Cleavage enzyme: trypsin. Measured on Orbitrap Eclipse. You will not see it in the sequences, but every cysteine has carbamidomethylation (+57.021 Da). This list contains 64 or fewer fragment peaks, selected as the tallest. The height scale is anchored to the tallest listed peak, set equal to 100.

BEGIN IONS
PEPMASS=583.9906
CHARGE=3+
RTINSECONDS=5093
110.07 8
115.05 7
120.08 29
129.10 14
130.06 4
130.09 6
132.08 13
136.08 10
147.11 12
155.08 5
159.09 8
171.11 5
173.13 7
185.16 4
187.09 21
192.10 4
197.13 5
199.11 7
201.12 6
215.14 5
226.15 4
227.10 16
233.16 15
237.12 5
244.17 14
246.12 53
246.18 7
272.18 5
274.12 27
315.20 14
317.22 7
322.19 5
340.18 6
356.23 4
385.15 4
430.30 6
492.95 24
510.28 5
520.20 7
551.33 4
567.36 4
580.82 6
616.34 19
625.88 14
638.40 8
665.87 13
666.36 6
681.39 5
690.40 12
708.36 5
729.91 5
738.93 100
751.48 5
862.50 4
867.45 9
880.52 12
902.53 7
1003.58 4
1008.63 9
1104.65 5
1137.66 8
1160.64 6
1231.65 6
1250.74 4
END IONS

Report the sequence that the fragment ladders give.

The neutral mass is 1748.950 Da for the 3+ precursor at m/z 583.9906.

y series from the C-terminal end, starting value H2O + H+ (19.018):
y1 147.11: +128.09 = K
y2 246.18: +99.07 = V
y3 317.22: +71.04 = A
y4 430.30: +113.08 = L/I
y5 567.36: +137.06 = H
y6 638.40: +71.04 = A
y7 751.48: +113.08 = L/I
y8 880.52: +129.04 = E
y9 1008.63: +128.11 = K
y10 1137.66: +129.03 = E
y11 1250.74: +113.08 = L/I
Remainder from the last y ion to MH+: 499.22 = a gap that this step does not resolve

From these steps alone: {499.22}LEKELAHLAVK. Mass does not tell L from I, so L stands for either.

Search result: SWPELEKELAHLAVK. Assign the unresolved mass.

499.22 Da is SWPE, whose residues add up to 499.207.
Its calculated mass is 1748.946 Da, and the precursor gives 1748.950.

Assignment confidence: confident, 99%
Identified fragments: y(13)(2+) 738.93, a(2) 246.12, b(2) 274.12, y(13)(3+) 492.95, int(PE) 227.10, y(11)(2+) 625.88, y(1)-18 129.10, y(12)(2+) 690.40, y(8) 880.52, y(1) 147.11, y(9) 1008.63, imm(W) 159.09, y(6) 638.40, imm(H) 110.07, y(10) 1137.66, y(2) 246.18, y(3) 317.22, int(PE-28) 199.11, y(4) 430.30, y(1)-17 130.09, int(PEL) 340.18, y(13)-18(2+) 729.91, y(12)-18(2+) 681.39, y(7) 751.48, int(LAH) 322.19, int(AV) 171.11, y(5) 567.36, y(11) 1250.74